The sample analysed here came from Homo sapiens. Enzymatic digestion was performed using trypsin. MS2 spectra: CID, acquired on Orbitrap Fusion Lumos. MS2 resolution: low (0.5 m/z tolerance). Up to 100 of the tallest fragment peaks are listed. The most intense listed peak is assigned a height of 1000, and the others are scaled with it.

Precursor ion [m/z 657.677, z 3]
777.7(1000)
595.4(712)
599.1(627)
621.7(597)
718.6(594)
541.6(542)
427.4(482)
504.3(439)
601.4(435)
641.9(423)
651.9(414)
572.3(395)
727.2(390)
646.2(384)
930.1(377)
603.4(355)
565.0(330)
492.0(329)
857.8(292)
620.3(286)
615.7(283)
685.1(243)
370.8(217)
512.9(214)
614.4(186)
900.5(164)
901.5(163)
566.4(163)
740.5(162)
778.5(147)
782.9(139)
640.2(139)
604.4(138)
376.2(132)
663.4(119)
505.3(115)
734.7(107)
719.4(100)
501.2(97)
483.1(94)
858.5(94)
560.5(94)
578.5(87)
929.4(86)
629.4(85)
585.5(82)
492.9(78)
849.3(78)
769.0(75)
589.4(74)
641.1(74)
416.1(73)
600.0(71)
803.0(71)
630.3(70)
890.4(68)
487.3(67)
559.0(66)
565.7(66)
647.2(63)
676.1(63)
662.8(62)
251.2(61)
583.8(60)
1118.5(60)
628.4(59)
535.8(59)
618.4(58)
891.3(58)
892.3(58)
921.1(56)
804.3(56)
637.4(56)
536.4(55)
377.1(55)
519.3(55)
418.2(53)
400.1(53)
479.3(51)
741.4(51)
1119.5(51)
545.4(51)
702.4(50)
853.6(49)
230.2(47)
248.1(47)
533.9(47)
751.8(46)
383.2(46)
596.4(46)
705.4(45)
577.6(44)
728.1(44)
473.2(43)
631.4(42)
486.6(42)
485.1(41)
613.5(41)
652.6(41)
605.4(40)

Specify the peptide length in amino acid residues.
15 residues long.

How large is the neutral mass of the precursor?
1970.009 Da, obtained as 3 × (m/z − 1.00728).

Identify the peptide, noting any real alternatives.
IGSC[+57.0215]TQQDVELHVQK[+229.1629], probability 0.99

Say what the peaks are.
230.2 a3
370.8 y4++
376.2 y1
418.2 b4
427.4 y5++
492.0 y6++
501.2 b5-H2O
504.3 y2
505.3 y2 isotope
519.3 b5
541.6 y7++
572.3 y12+++
585.5 y3-H2O
599.1 y8++
601.4 y13+++
603.4 y3
604.4 y3 isotope
620.3 y14+++
629.4 b6-H2O
651.9 parent-H2O+++
685.1 b12++
727.2 y10++
734.7 b13++
740.5 y4
741.4 y4 isotope
777.7 y11++
853.6 y5
857.8 y12++
890.4 b8
929.4 y14++
1118.5 b10
1119.5 b10 isotope

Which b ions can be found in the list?
b4, b5, b8, b10, b12 and b13.

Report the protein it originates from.
Aspartate--tRNA ligase, cytoplasmic (DARS1, P14868), residues 127 to 141.

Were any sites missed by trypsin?
No, none.

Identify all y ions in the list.
y1, y2, y3, y4, y5, y6, y7, y8, y10, y11, y12, y13 and y14.